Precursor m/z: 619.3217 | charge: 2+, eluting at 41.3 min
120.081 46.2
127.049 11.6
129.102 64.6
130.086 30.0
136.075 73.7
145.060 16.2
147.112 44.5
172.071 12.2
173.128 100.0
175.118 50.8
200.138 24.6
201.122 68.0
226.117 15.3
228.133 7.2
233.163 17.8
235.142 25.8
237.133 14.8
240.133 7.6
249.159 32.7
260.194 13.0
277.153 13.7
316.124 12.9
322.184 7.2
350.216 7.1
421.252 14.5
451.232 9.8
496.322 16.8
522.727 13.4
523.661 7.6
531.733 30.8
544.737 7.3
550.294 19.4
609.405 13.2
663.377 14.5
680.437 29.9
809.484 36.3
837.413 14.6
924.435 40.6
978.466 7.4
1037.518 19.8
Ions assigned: 147.112 (y1 +K), 837.413 (y7), 924.435 (y8 +S), 1037.518 (y9 +I), 201.122 (b2 +SL), 129.102 (y1-H2O), 130.086 (y1-NH3), 173.128 (a2), 120.081 (immonium F)
Suggested sequence: SLISGFDKENK, probability 90%
Molecular formula: C54H88N14O19; Precursor mass error: -5.0 ppm; Cleavages seen: 4 of 10; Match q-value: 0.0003; Source protein: Centriole and centriolar satellite protein OFD1 (Ofd1, Q80Z25); Position in protein: 125-135; Taxon: Mus musculus; Measured neutral mass: 1236.629 Da; Order taken from the database: S1-L2, G5-N10
Looks chimeric with: GSGNLEAIHVIK, 2+, precursor 619.34. Ions: 145.060 (b2), 260.194 (y2), 316.124 (b4), 496.322 (y4), 609.405 (y5), 680.437 (y6), 809.484 (y7)

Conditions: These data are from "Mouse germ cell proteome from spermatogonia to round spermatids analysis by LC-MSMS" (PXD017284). This sample is of Mus musculus origin. Recorded for this sample: material: male germ cells; fraction: fraction 2. Enzyme used for proteolysis: trypsin. The instrument in this experiment was Q Exactive HF; ions were fragmented by HCD.